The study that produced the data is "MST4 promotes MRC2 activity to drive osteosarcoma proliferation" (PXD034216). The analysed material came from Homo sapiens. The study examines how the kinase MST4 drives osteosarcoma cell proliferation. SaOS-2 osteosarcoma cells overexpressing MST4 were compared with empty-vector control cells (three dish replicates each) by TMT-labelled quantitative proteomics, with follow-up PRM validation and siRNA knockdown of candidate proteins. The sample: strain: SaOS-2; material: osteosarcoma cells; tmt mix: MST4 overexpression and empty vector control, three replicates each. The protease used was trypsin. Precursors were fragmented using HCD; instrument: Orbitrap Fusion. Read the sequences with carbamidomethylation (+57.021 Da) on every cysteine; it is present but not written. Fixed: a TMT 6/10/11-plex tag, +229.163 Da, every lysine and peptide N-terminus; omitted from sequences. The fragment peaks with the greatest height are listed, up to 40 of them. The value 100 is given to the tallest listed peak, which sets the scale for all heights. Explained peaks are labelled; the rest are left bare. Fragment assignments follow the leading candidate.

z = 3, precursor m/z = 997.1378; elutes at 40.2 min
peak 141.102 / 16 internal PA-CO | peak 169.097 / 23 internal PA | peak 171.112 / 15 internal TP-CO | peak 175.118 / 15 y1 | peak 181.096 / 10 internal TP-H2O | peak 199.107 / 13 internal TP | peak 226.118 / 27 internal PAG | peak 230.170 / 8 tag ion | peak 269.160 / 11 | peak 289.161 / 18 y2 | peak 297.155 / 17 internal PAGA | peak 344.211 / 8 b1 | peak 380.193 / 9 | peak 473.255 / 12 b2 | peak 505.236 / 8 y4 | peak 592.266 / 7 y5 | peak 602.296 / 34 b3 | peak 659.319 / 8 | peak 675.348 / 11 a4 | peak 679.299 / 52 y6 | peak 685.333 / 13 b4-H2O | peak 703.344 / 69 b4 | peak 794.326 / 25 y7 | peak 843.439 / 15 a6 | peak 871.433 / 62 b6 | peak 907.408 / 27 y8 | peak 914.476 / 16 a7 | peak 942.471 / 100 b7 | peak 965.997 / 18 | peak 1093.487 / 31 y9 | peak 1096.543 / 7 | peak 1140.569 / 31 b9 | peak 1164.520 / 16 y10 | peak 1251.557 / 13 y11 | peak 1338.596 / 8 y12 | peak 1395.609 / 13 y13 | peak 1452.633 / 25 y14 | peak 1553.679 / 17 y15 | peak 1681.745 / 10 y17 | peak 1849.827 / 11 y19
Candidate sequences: {"NEETPAAPTPAGATGGSSAWLDSSSENR": 0.99}
Molecular formula: C121[13C]4H194N35[15N]O49
Monoisotopic mass: 2988.3900 Da
Intensity explained: 94%
Cleavages seen: 22 of 27
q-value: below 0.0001
Organism: Homo sapiens
Neutral mass: 2988.392 Da
Order not fixed by the main ion series: P5-A6, P8-T9, P10-A11, G12-A13, S25-E26